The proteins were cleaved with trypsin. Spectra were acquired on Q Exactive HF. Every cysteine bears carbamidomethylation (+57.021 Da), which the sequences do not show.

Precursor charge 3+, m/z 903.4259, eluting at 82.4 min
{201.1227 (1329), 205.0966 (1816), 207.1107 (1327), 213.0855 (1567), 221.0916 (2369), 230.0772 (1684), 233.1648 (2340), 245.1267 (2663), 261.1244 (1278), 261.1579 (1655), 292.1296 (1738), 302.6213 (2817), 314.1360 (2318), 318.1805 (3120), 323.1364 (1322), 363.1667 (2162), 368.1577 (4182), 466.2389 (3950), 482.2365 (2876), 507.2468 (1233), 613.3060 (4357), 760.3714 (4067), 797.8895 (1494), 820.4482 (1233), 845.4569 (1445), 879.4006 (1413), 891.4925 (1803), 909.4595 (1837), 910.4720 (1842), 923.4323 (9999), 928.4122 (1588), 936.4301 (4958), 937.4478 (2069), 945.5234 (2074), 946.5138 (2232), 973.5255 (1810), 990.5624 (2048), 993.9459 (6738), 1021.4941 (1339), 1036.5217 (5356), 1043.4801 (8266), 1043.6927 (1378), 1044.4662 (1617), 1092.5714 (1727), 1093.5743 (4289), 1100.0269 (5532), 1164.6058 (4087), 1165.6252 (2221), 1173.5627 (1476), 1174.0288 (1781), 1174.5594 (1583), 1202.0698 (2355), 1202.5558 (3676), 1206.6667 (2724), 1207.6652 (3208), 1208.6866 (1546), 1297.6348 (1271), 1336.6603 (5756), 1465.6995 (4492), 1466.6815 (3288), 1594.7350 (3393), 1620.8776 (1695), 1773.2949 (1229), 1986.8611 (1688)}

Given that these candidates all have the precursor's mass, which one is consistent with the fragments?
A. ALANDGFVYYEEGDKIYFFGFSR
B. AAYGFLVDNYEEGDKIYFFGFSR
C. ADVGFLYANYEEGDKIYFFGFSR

Answer: B

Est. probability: 0.99
Peak identities:
205.10 → int(GF)
221.09 → int(YG)
230.08 → int(DN)
233.16 → int(FL-CO)
245.13 → y2-NH3+
261.16 → int(FL)
292.13 → int(AYG)
318.18 → int(GFL)
363.17 → b4+
368.16 → int(YGF)
466.24 → y4+
613.31 → y5+
760.37 → y6+
797.89 → y13++
879.40 → y14++
923.43 → y7+
936.43 → y15++
993.95 → y16++
1036.52 → y8+
1043.48 → y17++
1100.03 → y18++
1164.61 → y9+
1173.56 → y19++
1202.07 → y20++
1336.66 → y11+
1465.70 → y12+
1594.74 → y13+
1986.86 → y16+